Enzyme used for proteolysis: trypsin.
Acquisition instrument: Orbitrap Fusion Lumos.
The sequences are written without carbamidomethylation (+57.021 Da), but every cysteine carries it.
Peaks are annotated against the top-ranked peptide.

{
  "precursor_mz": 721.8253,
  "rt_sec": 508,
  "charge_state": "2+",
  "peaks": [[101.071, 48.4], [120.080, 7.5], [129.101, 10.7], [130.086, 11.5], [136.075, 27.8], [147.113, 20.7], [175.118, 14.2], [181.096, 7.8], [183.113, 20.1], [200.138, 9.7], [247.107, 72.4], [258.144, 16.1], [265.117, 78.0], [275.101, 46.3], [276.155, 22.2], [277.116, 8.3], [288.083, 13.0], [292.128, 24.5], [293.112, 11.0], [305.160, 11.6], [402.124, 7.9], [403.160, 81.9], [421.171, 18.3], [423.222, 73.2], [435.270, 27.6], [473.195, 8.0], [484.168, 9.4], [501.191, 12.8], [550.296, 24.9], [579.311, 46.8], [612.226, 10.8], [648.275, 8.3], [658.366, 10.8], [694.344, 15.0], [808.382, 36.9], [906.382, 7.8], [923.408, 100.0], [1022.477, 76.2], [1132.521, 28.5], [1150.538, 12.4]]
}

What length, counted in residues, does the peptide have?
12 residues in total.

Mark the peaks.
147.113 is y1; 276.155 is y2; 423.222 is y3; 579.311 is y5; 694.344 is y6; 808.382 is y7; 923.408 is y8; 1022.477 is y9; 1150.538 is y10; 293.112 is b2; 421.171 is b3; 129.101 is y1-H2O; 130.086 is y1-NH3; 258.144 is y2-H2O; 906.382 is y8-NH3; 1132.521 is y10-H2O; 275.101 is b2-H2O; 403.160 is b3-H2O; 265.117 is a2; 277.116 is internal-FE; 292.128 is internal-YQ; 402.124 is internal-DNDG; 101.071 is immonium Q; 120.080 is immonium F; 136.075 is immonium Y

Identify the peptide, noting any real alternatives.
EYQVDNDGVFEK
Reliability: 99%

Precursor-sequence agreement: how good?
The calculated value is m/z 721.8253, and the resulting error is -0.1 ppm.

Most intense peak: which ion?
mz=923.408; ion=y8; description=the last 8 residues (DNDGVFEK), charge 1+